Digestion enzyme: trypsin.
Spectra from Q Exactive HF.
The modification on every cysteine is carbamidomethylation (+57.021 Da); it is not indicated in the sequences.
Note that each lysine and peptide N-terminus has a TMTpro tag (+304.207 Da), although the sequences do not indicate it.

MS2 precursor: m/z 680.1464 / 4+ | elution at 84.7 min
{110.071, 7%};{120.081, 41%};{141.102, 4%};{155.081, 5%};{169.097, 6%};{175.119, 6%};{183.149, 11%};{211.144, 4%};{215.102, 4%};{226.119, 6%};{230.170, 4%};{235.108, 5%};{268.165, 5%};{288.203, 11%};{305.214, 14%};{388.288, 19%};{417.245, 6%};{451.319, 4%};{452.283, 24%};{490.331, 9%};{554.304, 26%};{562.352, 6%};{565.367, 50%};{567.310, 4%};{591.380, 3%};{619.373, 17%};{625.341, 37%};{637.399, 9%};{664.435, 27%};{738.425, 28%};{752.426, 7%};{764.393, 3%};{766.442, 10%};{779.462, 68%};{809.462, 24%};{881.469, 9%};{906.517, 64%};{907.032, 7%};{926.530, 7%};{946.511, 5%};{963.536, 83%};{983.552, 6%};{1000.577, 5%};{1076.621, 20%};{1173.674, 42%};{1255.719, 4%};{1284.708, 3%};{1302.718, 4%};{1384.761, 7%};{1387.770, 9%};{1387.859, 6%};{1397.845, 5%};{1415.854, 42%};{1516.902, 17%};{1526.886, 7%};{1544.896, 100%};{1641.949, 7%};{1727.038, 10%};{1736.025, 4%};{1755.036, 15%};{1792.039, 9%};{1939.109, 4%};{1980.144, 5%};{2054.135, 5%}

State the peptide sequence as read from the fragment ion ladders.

The precursor at m/z 680.1464, charge 4+, has a neutral mass of 2716.556 Da.

Reading from the C-terminal end, the y series starts at water plus a proton (19.018):
y1 175.119: +156.101 = R
y2 288.203: +113.084 = L/I
y3 417.245: +129.042 = E
y4 554.304: +137.059 = H
y5 625.341: +71.037 = A
y6 738.425: +113.084 = L/I
y7 809.462: +71.037 = A
y8 906.517: +97.055 = P
y9 963.536: +57.019 = G
y10 1076.621: +113.085 = L/I
y11 1173.674: +97.053 = P
y12 1302.718: +129.044 = E
y14 1792.039: +489.321 = a gap that fits G + K(+304.21) (order open)
y15 1939.109: +147.070 = F
y16 2054.135: +115.026 = D
From the final y ion to the whole peptide (MH+): 663.43 = an unresolved gap

b fragments, read from the N-terminus, starting with one proton (1.007):
b1 452.283: +451.276 = F with the terminal +304.21
b2 565.367: +113.084 = L/I
b3 664.435: +99.068 = V
b4 779.462: +115.027 = D
b5 926.530: +147.068 = F
b6 983.552: +57.022 = G
b7 1415.854: +432.302 = K(+304.21)
b8 1544.896: +129.042 = E
b9 1641.949: +97.053 = P
b10 1755.036: +113.087 = L/I
b ion 1980.144: +225.108 = a gap that fits P + Q (order open)

For the matched peptide, FLVDFGKEPLGPALAHELR, the calculated mass is 2716.556 Da. The masses do not tell L from I, so that choice is not read from the ladders.

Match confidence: 99%
Interpreted peaks: {"b8": 1544.896, "y9": 963.536, "b4": 779.462, "y8": 906.517, "b2": 565.367, "y11": 1173.674, "b7": 1415.854, "imm(F)": 120.081, "y5": 625.341, "y6": 738.425, "b3": 664.435, "y4": 554.304, "y7": 809.462, "b1": 452.283, "y10": 1076.621, "int. GKE": 619.373, "a8": 1516.902, "b10": 1755.036, "whole tag": 305.214, "y2": 288.203, "int. PL-CO": 183.149, "int. FGKE": 766.442, "a10": 1727.038, "int. GK": 490.331, "y14": 1792.039, "int. FGK": 637.399, "b9": 1641.949, "int. DFGK": 752.426, "b5": 926.530, "imm(H)": 110.071, "b8-H2O": 1526.886, "b6": 983.552, "int. GPA": 226.119, "y1": 175.119, "y3": 417.245, "int. PA": 169.097, "int. KE": 562.352, "a7": 1387.859, "int. GP": 155.081, "y16": 2054.135, "b7-H2O": 1397.845, "y9-NH3": 946.511, "int. PLG": 268.165, "b13": 1980.144, "int. VD": 215.102, "int. PA-CO": 141.102, "y15": 1939.109, "y12": 1302.718, "int. PL": 211.144, "y12-H2O": 1284.708}